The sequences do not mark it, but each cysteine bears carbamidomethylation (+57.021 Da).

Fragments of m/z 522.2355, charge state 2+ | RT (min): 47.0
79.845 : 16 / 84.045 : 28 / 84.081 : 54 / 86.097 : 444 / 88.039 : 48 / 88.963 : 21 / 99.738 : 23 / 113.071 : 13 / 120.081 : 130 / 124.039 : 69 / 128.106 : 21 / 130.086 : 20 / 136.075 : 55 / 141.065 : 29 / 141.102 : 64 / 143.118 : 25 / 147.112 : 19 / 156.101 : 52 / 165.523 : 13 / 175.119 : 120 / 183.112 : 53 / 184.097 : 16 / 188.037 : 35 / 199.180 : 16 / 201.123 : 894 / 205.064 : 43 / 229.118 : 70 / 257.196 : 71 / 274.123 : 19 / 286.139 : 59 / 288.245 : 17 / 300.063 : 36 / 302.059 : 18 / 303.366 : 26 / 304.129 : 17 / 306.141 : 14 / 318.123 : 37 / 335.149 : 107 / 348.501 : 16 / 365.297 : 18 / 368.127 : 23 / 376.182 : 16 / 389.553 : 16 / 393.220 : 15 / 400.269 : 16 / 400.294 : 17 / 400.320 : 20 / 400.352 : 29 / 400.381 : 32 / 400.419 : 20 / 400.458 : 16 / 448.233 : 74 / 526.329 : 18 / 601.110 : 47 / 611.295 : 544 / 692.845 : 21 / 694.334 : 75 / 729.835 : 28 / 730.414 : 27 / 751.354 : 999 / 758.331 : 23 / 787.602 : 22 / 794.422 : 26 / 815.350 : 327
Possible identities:
* DIGM[Oxidation]YICR | 99%
PTMs: oxidation on M4 | Mass error: -1.1 ppm | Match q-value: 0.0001 | Order taken from the database: D1-I2
Peak identities:
mz,ion
86.097,immonium L/I
88.039,a1
136.075,immonium Y
175.119,y1
201.123,a2
205.064,int. GM[Oxidation]
229.118,b2
274.123,int. IC
286.139,b3
318.123,y2-17
335.149,y2
368.127,int. GM[Oxidation]Y
448.233,y3
611.295,y4
694.334,y5-64
751.354,y6-64
758.331,y5
815.350,y6

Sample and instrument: Species: Schistosoma mansoni. Sample details: material: esophageal fragment of adult worm; time: adult, 45 days after mouse infection. The proteins underwent trypsin digestion. For these measurements the instrument was Q Exactive HF.